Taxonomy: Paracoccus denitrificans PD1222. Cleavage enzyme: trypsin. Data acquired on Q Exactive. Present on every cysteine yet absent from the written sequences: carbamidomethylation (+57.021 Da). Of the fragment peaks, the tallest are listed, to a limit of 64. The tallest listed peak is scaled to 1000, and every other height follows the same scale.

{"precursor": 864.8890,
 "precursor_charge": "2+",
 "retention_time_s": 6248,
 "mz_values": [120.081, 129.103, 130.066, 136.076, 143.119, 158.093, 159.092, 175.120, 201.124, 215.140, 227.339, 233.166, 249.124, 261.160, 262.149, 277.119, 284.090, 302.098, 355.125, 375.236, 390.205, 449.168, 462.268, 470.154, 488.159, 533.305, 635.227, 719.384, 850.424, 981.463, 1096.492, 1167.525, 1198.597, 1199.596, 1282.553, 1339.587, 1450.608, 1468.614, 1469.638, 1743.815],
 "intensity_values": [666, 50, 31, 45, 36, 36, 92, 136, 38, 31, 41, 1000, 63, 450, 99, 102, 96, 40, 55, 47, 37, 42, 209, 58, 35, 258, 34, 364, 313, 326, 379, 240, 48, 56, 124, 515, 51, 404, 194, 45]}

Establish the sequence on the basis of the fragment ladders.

With a charge of 2+, the precursor at m/z 864.8890 amounts to 1727.763 Da as a neutral molecule.

For the y series, read from the C-terminus and start from water plus a proton (19.018):
y1 175.120: +156.102 = R
y2 262.149: +87.029 = S
y3 375.236: +113.087 = L/I
y4 462.268: +87.032 = S
y5 533.305: +71.037 = A
y6 719.384: +186.079 = W
y7 850.424: +131.040 = M
y8 981.463: +131.039 = M
y9 1096.492: +115.029 = D
y10 1167.525: +71.033 = A
y11 1282.553: +115.028 = D
y12 1339.587: +57.034 = G
y13 1468.614: +129.027 = E
MH+ exceeds the last y ion by 260.16, corresponding to possibly F + L/I

From the N-terminus, the b series, with one proton (1.007) as its origin:
b2 261.160: +260.153 = possibly F + L/I
b3 390.205: +129.045 = E

What the steps support is <gap 260.153>EGDADMMWASLSR; they leave the rest open. L is written for L/I.

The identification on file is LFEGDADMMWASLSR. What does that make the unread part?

260.153 Da is LF, whose residues add up to 260.152.
Calculated mass 1727.765 Da; observed 1727.763 Da.

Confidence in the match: 0.99
Peak assignments: 120.081 = imm(F), 158.093 = y(1)-17, 159.092 = imm(W), 175.120 = y(1), 201.124 = internal SL, 233.166 = a(2), 249.124 = internal FE-28, 261.160 = b(2), 262.149 = y(2), 277.119 = internal FE, 284.090 = internal EGD-18, 302.098 = internal EGD, 375.236 = y(3), 390.205 = b(3), 449.168 = internal MMW, 462.268 = y(4), 533.305 = y(5), 719.384 = y(6), 850.424 = y(7), 981.463 = y(8), 1096.492 = y(9), 1167.525 = y(10), 1282.553 = y(11), 1339.587 = y(12), 1450.608 = y(13)-18, 1468.614 = y(13)